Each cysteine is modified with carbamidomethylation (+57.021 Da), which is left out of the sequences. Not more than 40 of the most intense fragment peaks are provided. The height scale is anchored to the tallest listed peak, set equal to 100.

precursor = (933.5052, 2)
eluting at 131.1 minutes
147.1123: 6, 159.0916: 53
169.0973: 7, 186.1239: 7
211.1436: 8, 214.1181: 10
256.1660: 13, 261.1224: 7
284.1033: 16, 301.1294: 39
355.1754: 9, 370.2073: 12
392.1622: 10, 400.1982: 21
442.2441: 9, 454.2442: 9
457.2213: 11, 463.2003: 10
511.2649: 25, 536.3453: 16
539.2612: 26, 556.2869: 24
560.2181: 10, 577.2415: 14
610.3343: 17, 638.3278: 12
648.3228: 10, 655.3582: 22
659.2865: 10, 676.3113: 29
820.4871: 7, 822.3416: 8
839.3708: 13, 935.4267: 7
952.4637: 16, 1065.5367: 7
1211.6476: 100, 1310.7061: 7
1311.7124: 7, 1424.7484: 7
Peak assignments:
* 147.1123 = y1 +K
* 536.3453 = y4 +YLI
* 820.4871 = y7 +ANV
* 1211.6476 = y10 +PYM
* 1310.7061 = y11 +V
* 1424.7484 = y12 +N
* 256.1660 = b3 +VGV
* 442.2441 = b4 +W
* 556.2869 = b5 +N
* 655.3582 = b6 +V
* 539.2612 = b5-NH3
* 638.3278 = b6-NH3
* 186.1239 = internal NV-CO
* 214.1181 = internal NV
* 261.1224 = internal PY
* 301.1294 = internal WN
* 392.1622 = internal PYM
* 400.1982 = internal VWN
* 457.2213 = internal GVWN
* 463.2003 = internal PYMA
* 577.2415 = internal PYMAN
* 676.3113 = internal PYMANV
* 159.0916 = imm W
* 1311.7124 = y11 M+1
Peptide: VGVWNVPYMANVYLIK
Conf.: probable
Not ruled out: n/a
Calculated mass: 1864.9910 Da
Precursor mass error: +2.6 ppm
Share of listed intensity explained: 72%
Bonds covered: 7 of 15
Source protein: Procollagen-lysine,2-oxoglutarate 5-dioxygenase 2 (PLOD2, O00469)
Protein positions: 453-468
Measured neutral mass: 1864.996 Da

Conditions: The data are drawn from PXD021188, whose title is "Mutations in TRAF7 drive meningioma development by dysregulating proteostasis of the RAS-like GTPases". In terms of species, the sample is from Homo sapiens. Experimental condition: material: primary meningeal cells; extract: tryptic digest, total proteome. The proteins were cleaved with trypsin. Instrument used: Q Exactive HF.